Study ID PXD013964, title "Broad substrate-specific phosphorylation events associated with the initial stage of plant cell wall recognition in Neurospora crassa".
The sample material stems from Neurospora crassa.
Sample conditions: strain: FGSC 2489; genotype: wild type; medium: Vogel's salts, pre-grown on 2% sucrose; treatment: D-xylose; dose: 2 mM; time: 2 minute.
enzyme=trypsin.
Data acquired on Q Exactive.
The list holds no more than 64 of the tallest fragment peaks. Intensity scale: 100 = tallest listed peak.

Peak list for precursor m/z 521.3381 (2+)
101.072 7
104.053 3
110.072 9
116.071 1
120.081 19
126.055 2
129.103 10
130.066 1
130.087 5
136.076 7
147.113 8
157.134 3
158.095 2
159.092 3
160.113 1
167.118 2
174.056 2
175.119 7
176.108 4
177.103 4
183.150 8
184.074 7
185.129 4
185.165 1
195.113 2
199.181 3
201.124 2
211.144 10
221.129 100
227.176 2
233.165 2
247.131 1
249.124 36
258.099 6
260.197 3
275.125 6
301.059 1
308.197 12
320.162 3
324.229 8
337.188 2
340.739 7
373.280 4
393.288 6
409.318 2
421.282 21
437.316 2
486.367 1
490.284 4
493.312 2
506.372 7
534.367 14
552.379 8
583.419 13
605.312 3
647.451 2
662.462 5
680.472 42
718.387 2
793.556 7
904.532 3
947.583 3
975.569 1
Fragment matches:
y1 +K: 147.113
y2 +L: 260.197
y3 +L: 373.280
y4 +L: 486.367
y5 +P: 583.419
y6 +P: 680.472
y6^2: 340.739
y7 +L: 793.556
b2 +TF: 249.124
y1-18: 129.103
y1-17: 130.087
a2: 221.129
internal PP-28: 167.118
internal LP-28: 183.150
internal PP: 195.113
internal LL-28: 199.181
internal LP: 211.144
internal LL: 227.176
internal LPP: 308.197
internal PLL: 324.229
internal LPPL: 421.282
internal PLLL: 437.316
internal PPLLL: 534.367
imm. F: 120.081
Best hit: TFLPPLLLK [0.99]
Modifications: none
Monoisotopic mass: 1040.6634 Da
Error: -1.7 ppm
Share of listed intensity explained: 71%
Protein match: ARM repeat-containing protein (NCU00770, Q7SFV9)